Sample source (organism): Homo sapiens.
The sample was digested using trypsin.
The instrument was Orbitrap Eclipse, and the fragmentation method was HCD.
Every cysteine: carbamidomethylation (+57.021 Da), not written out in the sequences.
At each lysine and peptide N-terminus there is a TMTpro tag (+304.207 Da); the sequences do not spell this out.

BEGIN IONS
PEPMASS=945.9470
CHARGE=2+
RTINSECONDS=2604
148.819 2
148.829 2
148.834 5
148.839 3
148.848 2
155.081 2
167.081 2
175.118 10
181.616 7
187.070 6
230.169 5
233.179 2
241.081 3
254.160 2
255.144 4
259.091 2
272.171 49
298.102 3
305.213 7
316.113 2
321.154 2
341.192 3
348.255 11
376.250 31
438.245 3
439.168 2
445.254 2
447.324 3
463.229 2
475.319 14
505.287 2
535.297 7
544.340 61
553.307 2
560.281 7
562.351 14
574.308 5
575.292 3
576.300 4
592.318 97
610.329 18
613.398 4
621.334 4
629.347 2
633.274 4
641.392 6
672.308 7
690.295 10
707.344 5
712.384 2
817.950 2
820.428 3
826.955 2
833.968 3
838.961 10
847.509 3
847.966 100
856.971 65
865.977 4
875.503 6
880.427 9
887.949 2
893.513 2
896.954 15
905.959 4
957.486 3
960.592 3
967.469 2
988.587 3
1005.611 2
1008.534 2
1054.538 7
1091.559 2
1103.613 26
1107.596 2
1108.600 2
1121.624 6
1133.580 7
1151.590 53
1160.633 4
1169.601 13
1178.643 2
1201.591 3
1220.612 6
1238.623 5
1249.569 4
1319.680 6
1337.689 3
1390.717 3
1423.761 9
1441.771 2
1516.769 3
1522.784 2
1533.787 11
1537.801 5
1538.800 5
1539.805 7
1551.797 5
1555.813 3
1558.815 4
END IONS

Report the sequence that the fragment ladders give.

The 2+ precursor ion, m/z 945.9470, has neutral mass 1889.879 Da.

The y ladder begins at 19.018 (water plus a proton) and is read from the C-terminus:
y1 175.118: +156.100 = R
y2 272.171: +97.053 = P
y3 439.168: +166.997 = S(+79.97)
y5 633.274: +194.106 = maybe P + P
y6 690.295: +57.021 = G
y ion 1249.569: +559.274 = residues left unassigned
Subtract the last y ion from the whole peptide (MH+): 641.32 = residues left unassigned

The b ions, taken from the N-terminus, build up from a proton (1.007):
b1 376.250: +375.243 = A with the terminal +304.21
b2 475.319: +99.069 = V
b ion 1201.591: +726.272 = residues left unassigned

Joining the ladders at b 475.319 and y 1249.569: 167.01 = S(+79.97)

From these steps alone: AVS(+79.97)[gap 559.274]G[gap 194.106]S(+79.97)PR.

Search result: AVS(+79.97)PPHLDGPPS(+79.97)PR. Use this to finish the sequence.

PPHLD accounts for the 559.274 gap (calc. 559.275).
PP accounts for the 194.106 gap (calc. 194.106).
Whole peptide: calculated 1889.876 Da, measured 1889.879.

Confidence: confident, 99%
Explained peaks:
int. GP 155.08
y(1) 175.12
y(2)-H2O 254.16
y(2)-NH3 255.14
y(2) 272.17
cleaved tag 305.21
y(3)-H3PO4 341.19
a(1) 348.26
b(1) 376.25
y(4)-H3PO4 438.25
y(3) 439.17
int. PPHL 445.25
a(2) 447.32
int. PHLD 463.23
b(2) 475.32
y(5)-H3PO4 535.30
b(3)-H3PO4 544.34
int. PPHLD 560.28
y(11)-H3PO4²⁺ 576.30
y(6)-H3PO4 592.32
b(10)-H3PO4²⁺ 629.35
y(5) 633.27
b(4)-H3PO4 641.39
y(6) 690.30
y(7)-H3PO4 707.34
y(8)-H3PO4 820.43
b(6)-H3PO4 875.50
precursor-H3PO4²⁺ 896.95
y(9)-H3PO4 957.49
b(7)-H3PO4 988.59
y(10)-H3PO4 1054.54
b(8)-H3PO4 1103.61
y(11)-H3PO4 1151.59
b(9)-H3PO4 1160.63
b(8) 1201.59
y(11) 1249.57